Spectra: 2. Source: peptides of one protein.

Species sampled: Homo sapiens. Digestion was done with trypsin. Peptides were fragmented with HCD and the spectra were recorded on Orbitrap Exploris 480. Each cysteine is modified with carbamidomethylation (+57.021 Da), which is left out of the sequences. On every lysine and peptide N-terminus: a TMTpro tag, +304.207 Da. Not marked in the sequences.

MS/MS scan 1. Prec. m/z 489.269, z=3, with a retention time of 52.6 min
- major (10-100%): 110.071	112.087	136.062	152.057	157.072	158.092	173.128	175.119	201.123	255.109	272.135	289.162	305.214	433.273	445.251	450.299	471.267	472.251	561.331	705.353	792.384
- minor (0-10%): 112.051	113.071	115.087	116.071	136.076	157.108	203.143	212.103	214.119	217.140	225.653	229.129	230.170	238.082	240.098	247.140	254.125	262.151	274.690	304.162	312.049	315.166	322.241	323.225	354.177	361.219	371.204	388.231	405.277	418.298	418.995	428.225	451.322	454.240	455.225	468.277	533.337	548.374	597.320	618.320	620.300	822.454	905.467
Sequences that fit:
1. QQLSSEQVSR (prob. 0.99)
Peak assignments: {"y1 +R": 175.119, "y2 +S": 262.151, "y3 +V": 361.219, "y5 +EQ": 618.320, "y6 +S": 705.353, "y7 +S": 792.384, "y8 +L": 905.467, "b1 +Q": 433.273, "b2 +Q": 561.331, "y1-H2O": 157.108, "y1-NH3": 158.092, "y4-H2O": 471.267, "y4-NH3": 472.251, "a1": 405.277, "a2": 533.337, "int. QVS": 315.166, "immonium R-NH3": 112.087, "tag ion": 305.214}

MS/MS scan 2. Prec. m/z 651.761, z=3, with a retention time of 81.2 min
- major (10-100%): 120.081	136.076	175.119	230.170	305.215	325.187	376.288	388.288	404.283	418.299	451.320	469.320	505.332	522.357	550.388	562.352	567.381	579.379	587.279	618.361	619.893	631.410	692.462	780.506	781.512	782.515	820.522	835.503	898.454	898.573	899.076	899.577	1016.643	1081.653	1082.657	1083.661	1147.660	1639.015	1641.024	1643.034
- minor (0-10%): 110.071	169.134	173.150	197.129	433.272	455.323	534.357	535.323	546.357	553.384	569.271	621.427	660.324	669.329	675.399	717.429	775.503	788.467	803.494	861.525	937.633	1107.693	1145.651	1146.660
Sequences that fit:
1. VTKPVQIQK (prob. 0.99)
Peak assignments: {"y1 +K": 451.320, "y2 +Q": 579.379, "y3 +I": 692.462, "y4 +Q": 820.522, "y6 +PV": 1016.643, "y8++ +TK": 775.503, "b1 +V": 404.283, "b2 +T": 505.332, "b3 +K": 937.633, "b3++": 469.320, "b5++ +PV": 567.381, "b6++ +Q": 631.410, "y2-NH3": 562.352, "y4-NH3": 803.494, "a1": 376.288, "int. PVQ": 325.187, "tag ion": 305.215}

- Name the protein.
  RNA-binding protein 28 (RBM28, Q9NW13).

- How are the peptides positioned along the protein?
  VTKPVQIQK (261-269), QQLSSEQVSR (709-718).

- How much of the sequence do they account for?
  Residues covered: 19; residues in the protein: 759; coverage: 3%.